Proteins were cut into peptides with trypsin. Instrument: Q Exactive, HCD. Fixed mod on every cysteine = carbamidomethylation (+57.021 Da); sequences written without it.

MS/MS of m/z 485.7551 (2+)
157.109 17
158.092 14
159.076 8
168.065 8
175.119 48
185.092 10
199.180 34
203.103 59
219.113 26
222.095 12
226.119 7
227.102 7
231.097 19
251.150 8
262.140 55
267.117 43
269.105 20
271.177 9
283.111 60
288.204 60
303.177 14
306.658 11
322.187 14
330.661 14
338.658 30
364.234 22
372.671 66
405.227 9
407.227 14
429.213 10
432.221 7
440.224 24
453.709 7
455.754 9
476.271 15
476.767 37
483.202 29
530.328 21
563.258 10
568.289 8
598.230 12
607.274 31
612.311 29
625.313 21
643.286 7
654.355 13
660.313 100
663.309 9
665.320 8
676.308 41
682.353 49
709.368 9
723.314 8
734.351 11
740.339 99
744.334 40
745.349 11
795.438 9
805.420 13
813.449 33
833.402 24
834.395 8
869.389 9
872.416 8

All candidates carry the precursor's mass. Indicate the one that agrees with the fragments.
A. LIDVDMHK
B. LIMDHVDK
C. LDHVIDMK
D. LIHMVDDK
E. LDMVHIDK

D
Matched b and y ion counts: 3 for A, 5 for B, 1 for C, 7 for D and 3 for E.

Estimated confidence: 98%
Peak identities: 372.671 y6(2+) | 262.140 y2 | 744.334 y6 | 199.180 a2 | 607.274 y5 | 364.234 b3 | 429.213 y7(2+) | 709.368 b6
Probably co-isolated: RPADLELR, charge 2, m/z 485.28; its peaks: 175.119 y1 | 288.204 y2 | 440.224 b4 | 530.328 y4 | 682.353 b6 | 795.438 b7 | 813.449 y7